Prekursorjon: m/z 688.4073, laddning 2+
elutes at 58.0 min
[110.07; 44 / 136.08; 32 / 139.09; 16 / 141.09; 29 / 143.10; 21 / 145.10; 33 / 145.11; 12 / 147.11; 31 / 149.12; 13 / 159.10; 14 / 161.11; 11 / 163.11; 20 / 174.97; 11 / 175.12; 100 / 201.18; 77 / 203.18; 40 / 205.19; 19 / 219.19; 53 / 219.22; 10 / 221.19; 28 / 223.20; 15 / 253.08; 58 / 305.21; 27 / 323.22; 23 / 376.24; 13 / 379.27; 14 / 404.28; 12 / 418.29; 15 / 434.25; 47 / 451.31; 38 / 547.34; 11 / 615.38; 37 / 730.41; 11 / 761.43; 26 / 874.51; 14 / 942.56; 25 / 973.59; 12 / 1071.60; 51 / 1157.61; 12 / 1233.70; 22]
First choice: [iTRAQ8plex]-EIVDLVLDR
Match confidence: 99%
Modified residues: an iTRAQ 8-plex tag on the N-terminus; Elemental formula: C54[13C]7H106N15[15N]O19; Calculated monoisotopic mass: 1374.8025 Da; Precursor mass error: -1.8 ppm; Matched intensity: 26%; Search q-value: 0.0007; Measured neutral mass: 1374.800 Da; Stretches of unproven order: L7-D8
Identified fragments: 175.12 y1, 434.25 b1, 547.34 b2, 615.38 y5, 730.41 y6, 761.43 b4, 874.51 b5, 942.56 y8, 973.59 b6

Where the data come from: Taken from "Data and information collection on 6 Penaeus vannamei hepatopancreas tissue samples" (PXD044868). Species sampled: Penaeus vannamei. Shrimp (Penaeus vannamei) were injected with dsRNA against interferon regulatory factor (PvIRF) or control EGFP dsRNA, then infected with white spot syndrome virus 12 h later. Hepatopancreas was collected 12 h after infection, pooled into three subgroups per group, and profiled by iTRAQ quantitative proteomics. Recorded for this sample: material: hepatopancreas; treatment: white spot syndrome virus infection; time: 12 h post infection. Protein digestion was performed with trypsin. Acquired on Q Exactive HF.